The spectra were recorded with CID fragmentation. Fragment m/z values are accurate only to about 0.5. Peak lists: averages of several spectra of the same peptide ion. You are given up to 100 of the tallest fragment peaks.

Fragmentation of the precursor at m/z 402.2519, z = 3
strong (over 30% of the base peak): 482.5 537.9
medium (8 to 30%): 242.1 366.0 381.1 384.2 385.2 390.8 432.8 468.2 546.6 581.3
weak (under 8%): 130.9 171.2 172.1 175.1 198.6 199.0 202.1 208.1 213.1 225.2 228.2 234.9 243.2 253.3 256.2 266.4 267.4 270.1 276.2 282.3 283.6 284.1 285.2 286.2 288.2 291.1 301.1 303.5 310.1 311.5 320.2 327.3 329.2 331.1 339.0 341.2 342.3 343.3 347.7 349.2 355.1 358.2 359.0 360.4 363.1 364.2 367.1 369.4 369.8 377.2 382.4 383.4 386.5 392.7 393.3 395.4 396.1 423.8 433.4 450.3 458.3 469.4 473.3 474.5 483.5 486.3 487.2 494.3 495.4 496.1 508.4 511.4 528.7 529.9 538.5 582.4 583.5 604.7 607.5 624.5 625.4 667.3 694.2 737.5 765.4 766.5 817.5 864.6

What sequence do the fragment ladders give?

Precursor (3+) at m/z 402.2519: neutral mass 1203.734 Da.

y ladder, starting at 19.018 for water plus a proton, read from the C-terminus:
y2 284.1: +265.1 = a gap that fits H + K/Q (order open)
y3 381.1: +97.0 = P
y4 468.2: +87.1 = S
y5 581.3: +113.1 = L/I
y7 765.4: +184.1 = a gap that fits A + L/I, or P + S (order open)
What remains between the final y ion and the whole peptide (MH+)? 439.3 = a gap, not read here

Reading the b ions from the N-terminus, with a proton (1.007) as the start:
b2 242.1: +241.1 = a gap that fits K/Q + L/I (order open)
b3 341.2: +99.1 = V
b5 511.4: +170.2 = a gap that fits A + V, or G + L/I (order open)
b6 624.5: +113.1 = L/I

Given the precursor mass, the b ion at 341.2 and the y ion at 765.4 break bonds that are 99.1 apart: V
Given the precursor mass, the b ion at 511.4 and the y ion at 765.4 break bonds that are 71.1 apart: A

Combined: {241.1}VVALLSP{265.1}. These steps give only the mass of each gap. Any L could be I.

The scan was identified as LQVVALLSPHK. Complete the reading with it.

241.1 Da is LQ, whose residues add up to 241.143.
265.1 Da is HK, whose residues add up to 265.154.
Whole peptide: calculated 1203.734 Da, measured 1203.734.

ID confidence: very strong, 99%
What each peak is: b2 242.1 | y2 284.1 | b3 341.2 | y3 381.1 | y8(2+) 432.8 | y4 468.2 | y4+i 469.4 | y9(2+) 482.5 | b5 511.4 | y10(2+) 546.6 | y5 581.3 | y5+i 582.4 | b6 624.5 | b6+i 625.4 | y7 765.4 | y7+i 766.5